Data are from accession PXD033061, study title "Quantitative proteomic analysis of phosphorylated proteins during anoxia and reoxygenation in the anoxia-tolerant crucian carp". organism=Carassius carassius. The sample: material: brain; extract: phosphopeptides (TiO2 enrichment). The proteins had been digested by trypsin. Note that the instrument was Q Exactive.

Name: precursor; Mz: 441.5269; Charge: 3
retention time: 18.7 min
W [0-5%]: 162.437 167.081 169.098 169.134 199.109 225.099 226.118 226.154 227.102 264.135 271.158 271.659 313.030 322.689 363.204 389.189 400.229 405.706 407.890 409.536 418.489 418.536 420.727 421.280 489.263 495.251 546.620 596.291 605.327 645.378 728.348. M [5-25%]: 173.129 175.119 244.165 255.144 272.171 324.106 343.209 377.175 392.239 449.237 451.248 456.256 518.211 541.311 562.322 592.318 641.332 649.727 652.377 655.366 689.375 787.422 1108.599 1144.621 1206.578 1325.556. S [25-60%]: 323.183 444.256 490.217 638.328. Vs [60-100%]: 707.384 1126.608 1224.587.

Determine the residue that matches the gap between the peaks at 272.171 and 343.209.
A residue mass of 71.037, that of alanine (A), matches the observed gap of 71.038.

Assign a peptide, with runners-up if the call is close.
#1 RS[Phospho]PPPS[Phospho]PTAPR [secure]

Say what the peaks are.
m/z 175.119: y1
m/z 272.171: y2
m/z 343.209: y3
m/z 444.256: y4
m/z 541.311: y5
m/z 271.158: y5 2+
m/z 324.106: b2
m/z 518.211: b4
m/z 255.144: y2-NH3
m/z 707.384: y7-H3PO4
m/z 451.248: y9-H3PO4 2+
m/z 323.183: b3-H3PO4
m/z 490.217: a4